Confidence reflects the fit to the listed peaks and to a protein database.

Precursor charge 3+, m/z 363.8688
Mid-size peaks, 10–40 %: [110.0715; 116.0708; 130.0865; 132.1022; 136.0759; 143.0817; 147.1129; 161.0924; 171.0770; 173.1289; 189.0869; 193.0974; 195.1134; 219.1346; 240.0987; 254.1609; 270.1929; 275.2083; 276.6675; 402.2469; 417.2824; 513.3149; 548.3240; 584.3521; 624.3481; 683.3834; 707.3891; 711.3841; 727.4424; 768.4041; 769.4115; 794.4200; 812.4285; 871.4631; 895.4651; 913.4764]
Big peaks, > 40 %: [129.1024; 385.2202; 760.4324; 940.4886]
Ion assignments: 132.1022 y1; 219.1346 y2; 270.1929 b2; 385.2202 b3; 513.3149 b4; 871.4631 b7; 940.4886 b8-18
Rank 1: RLDKTEQSL (very strong, 99%)
Elemental formula: C45H80N14O17 | Theoretical neutral mass: 1088.5826 Da | Bond coverage: 5 of 8 | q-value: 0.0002 | Taxon: Homo sapiens | Measured neutral mass: 1088.585 Da
Another precursor seems to contribute: STMGYMAAKK, 3+, precursor 363.18. Ions: 147.1129 y1; 189.0869 b2; 275.2083 y2; 417.2824 y4; 548.3240 y5; 711.3841 y6; 768.4041 y7

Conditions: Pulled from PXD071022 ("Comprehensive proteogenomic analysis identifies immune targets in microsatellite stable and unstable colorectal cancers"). Organism(s): Homo sapiens. Conditions of this sample: material: primary tumor tissue (colon); clinical group: gastrointestinal stromal tumor; extract: HLA class I peptides (W6/32 immunoprecipitation). These peptides were analyzed without prior protease digestion. The experiment used Orbitrap Ascend as its mass spectrometer.